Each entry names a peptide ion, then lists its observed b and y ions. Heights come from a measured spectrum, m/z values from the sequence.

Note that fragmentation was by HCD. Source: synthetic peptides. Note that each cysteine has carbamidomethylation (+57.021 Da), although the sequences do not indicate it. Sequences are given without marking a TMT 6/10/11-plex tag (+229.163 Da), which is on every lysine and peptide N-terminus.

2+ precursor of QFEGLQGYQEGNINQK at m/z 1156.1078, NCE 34
[358.229,100] "b1"
[634.340,85] "b3"
[618.377,83] "y3"
[376.276,78] "y1"
[932.504,73] "b6"
[804.445,66] "b5"
[902.526,63] "y6"
[691.361,58] "b4"
[504.334,46] "y2"
[505.297,44] "b2"
[1379.712,35] "y10"
[1031.568,30] "y7"
[989.525,29] "b7"
[1152.589,26] "b8"
[1159.627,25] "y8"
[731.461,24] "y4"
[1280.647,19] "b9"
[1409.690,15] "b10"
[1507.770,14] "y11"
[845.504,13] "y5"
[1322.690,12] "y9"
[1677.876,10] "y13"
[1580.754,9] "b12"
[1693.838,5] "b13"
[1466.711,4] "b11"
[1953.987,4] "y15"
[1620.854,3] "y12"
[1806.918,2] "y14"

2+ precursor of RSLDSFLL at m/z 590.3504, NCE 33
[524.803,100] "b7(2+)"
[351.211,73] "b4(2+)"
[468.261,64] "b6(2+)"
[935.515,17] "b6"
[245.186,16] "y2"
[394.727,16] "b5(2+)"
[132.102,10] "y1"
[1048.599,5] "b7"
[701.414,4] "b4"
[788.446,4] "b5"
[386.271,2] "b1"
[586.387,1] "b3"

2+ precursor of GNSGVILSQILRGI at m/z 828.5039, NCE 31
[734.446,100] "b12(2+)"
[757.441,37] "b6"
[644.357,32] "b5"
[870.525,28] "b7"
[786.483,18] "y7"
[401.235,16] "b2"
[488.267,16] "b3"
[762.957,16] "b13(2+)"
[287.192,14] "b1"
[899.567,14] "y8"
[1012.651,14] "y9"
[1085.615,12] "b9"
[545.288,10] "b4"
[345.224,8] "y3"
[458.309,8] "y4"
[1168.741,8] "y11"
[957.557,7] "b8"
[1255.773,7] "y12"
[571.393,5] "y5"
[699.451,4] "y6"
[1369.816,4] "y13"

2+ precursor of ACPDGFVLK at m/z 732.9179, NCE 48
[301.207,100] "b1"
[376.276,55] "y1"
[461.238,49] "b2"
[489.360,30] "y2"
[673.318,25] "b4"
[730.339,16] "b5"
[877.408,13] "b6"
[588.428,10] "y3"
[792.518,8] "y5"
[976.476,3] "b7"
[1004.598,3] "y7"
[735.497,2] "y4"
[907.545,2] "y6"
[558.291,1] "b3"

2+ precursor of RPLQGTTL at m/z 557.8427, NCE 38
[233.150,100] "y2"
[492.295,64] "b7(2+)"
[441.772,61] "b6(2+)"
[386.271,43] "b1"
[132.102,28] "y1"
[391.248,28] "b5(2+)"
[362.737,27] "b4(2+)"
[882.536,17] "b6"
[724.467,16] "b4"
[596.408,15] "b3"
[781.488,14] "b5"
[729.414,13] "y7"
[983.584,5] "b7"
[519.277,4] "y5"
[334.197,3] "y3"

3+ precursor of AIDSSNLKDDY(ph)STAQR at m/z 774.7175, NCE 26
[759.414,100] "b10(2+)"
[897.417,66] "y13(2+)"
[701.901,62] "b9(2+)"
[529.318,51] "b3"
[805.324,36] "y6"
[175.119,30] "y1"
[1074.517,28] "b15(2+)"
[644.387,26] "b8(2+)"
[920.351,23] "y7"
[301.207,15] "b1"
[753.364,12] "y10(2+)"
[696.822,11] "y9(2+)"
[1010.487,11] "b14(2+)"
[303.178,10] "y2"
[974.969,10] "b13(2+)"
[1011.473,10] "y15(2+)"
[414.291,7] "b2"
[810.385,7] "y11(2+)"
[374.215,6] "y3"
[924.445,6] "b12(2+)"
[954.931,6] "y14(2+)"
[1035.378,6] "y8"
[817.425,5] "b6"
[930.509,5] "b7"
[880.929,4] "b11(2+)"